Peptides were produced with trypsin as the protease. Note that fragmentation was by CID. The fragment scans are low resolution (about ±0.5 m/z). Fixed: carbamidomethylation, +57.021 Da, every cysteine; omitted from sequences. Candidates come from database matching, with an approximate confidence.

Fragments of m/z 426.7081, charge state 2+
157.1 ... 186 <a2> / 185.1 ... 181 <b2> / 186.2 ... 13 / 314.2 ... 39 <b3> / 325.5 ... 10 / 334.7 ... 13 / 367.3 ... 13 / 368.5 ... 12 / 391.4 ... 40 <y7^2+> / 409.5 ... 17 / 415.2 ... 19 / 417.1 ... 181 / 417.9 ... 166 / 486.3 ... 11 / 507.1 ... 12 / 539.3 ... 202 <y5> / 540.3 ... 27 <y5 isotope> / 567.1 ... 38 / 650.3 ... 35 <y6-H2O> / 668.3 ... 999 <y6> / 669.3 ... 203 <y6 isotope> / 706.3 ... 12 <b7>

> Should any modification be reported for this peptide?
Negative.

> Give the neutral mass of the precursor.
The expression (m/z − 1.00728) × 2 evaluates to 851.402 Da.

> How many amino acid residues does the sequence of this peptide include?
Length: 8 residues.

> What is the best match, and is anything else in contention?
AIEGDGYK (very high, 99%)

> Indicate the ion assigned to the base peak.
Ion: y6. m/z: 668.3. Corresponds to the last 6 residues (EGDGYK), charge 1+.

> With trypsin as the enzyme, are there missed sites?
No site was missed.

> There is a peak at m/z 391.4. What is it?
The peak at m/z 391.4 is y7^2+: the last 7 residues (IEGDGYK), charge 2+.